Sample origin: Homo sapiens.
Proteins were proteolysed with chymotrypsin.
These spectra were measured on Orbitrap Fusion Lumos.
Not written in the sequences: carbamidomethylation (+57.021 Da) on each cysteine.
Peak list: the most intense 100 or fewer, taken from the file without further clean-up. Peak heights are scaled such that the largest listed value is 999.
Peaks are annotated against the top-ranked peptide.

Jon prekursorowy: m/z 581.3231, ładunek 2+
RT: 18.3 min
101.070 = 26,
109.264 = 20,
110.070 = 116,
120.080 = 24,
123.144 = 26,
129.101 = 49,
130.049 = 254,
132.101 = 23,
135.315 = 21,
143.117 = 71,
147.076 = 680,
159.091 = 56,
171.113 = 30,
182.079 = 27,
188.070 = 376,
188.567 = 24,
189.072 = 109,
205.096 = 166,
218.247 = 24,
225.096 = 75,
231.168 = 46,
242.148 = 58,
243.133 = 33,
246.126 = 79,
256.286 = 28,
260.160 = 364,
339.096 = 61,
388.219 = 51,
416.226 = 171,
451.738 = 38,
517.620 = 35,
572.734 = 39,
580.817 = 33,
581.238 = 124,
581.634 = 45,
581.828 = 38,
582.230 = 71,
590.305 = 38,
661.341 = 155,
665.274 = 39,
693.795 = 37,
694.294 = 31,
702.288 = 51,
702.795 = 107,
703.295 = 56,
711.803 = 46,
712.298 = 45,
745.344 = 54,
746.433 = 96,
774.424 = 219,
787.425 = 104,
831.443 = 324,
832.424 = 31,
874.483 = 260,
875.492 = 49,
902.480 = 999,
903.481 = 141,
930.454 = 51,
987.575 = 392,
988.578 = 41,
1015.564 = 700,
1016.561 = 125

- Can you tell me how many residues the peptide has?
  The peptide has 11 residues.

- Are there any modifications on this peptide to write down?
  No modifications to list.

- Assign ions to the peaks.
  902.48 b9 | 1015.56 b10 | 147.08 y1 | 987.58 a10 | 260.16 y2 | 831.44 b8 | 874.48 a9 | 130.05 y1-NH3 | 774.42 b7 | 416.23 b8++ | 661.34 b6 | 903.48 b9 isotope | 1016.56 b10 isotope | 746.43 a7 | 143.12 internal IG-CO | 242.15 y2-H2O | 388.22 y4 | 875.49 a9 isotope | 988.58 a10 isotope | 590.31 b5 | 243.13 y2-NH3 | 171.11 internal IG | 101.07 immonium Q | 120.08 immonium F

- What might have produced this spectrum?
  RFQSAAIGALQ (prob. 0.99)

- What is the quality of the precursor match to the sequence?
  Since the calculated m/z is 581.3224, the error works out to +1.2 ppm.

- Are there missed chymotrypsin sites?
  2, located after F2 and L10.